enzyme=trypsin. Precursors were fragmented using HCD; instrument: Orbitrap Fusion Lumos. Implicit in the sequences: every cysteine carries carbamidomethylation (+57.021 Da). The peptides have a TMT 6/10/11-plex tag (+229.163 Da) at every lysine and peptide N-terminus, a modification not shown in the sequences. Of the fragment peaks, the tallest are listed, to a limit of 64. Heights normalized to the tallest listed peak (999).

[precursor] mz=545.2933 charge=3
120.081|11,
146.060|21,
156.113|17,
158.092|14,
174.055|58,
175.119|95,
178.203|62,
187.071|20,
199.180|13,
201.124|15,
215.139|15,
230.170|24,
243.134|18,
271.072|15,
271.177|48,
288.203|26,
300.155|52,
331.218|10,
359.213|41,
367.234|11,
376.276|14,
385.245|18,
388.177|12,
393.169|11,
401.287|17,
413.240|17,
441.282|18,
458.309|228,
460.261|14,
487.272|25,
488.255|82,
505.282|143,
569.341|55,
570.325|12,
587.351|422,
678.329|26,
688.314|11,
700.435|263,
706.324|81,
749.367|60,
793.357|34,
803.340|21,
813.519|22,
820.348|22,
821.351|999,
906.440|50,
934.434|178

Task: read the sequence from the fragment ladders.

The precursor's neutral mass is 1632.858 Da, given m/z 545.2933 and charge 3+.

Series: y; read from: C-terminus; start: water plus a proton (19.018):
y1 175.119: +156.101 = R
y2 288.203: +113.084 = L/I
y3 401.287: +113.084 = L/I
y4 458.309: +57.022 = G
y5 587.351: +129.042 = E
y6 700.435: +113.084 = L/I
y7 813.519: +113.084 = L/I
Going from the last y ion to the whole peptide (MH+): 820.35 = an unread stretch

Stepping through the b ions from the N-terminus, beginning from a proton (1.007):
b1 359.213: +358.206 = E with the terminal +229.16
b2 488.255: +129.042 = E
b(n) 706.324: +218.069 = tentatively A + M(+15.99), or M + S, order unknown
b(n) 821.351: +115.027 = D
b(n) 934.434: +113.083 = L/I

That gives EE[218.069 Da]DLLEGLLR; these steps do not settle the rest. Read L as L or I.

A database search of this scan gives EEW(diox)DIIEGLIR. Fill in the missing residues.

218.069 = W(diox) (calculated 218.069)
Its calculated mass is 1632.856 Da, and the precursor gives 1632.858.

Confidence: 90%
Fragment matches:
  175.119 y1
  288.203 y2
  401.287 y3
  458.309 y4
  587.351 y5
  700.435 y6
  813.519 y7
  359.213 b1
  488.255 b2
  706.324 b3
  821.351 b4
  934.434 b5
  158.092 y1-NH3
  271.177 y2-NH3
  441.282 y4-NH3
  569.341 y5-H2O
  570.325 y5-NH3
  688.314 b3-H2O
  803.340 b4-H2O
  331.218 a1
  460.261 a2
  678.329 a3
  793.357 a4
  906.440 a5
  187.071 int. EG
  215.139 int. IE-CO
  243.134 int. IE
  300.155 int. IEG
  413.240 int. IIEG
  230.170 tag ion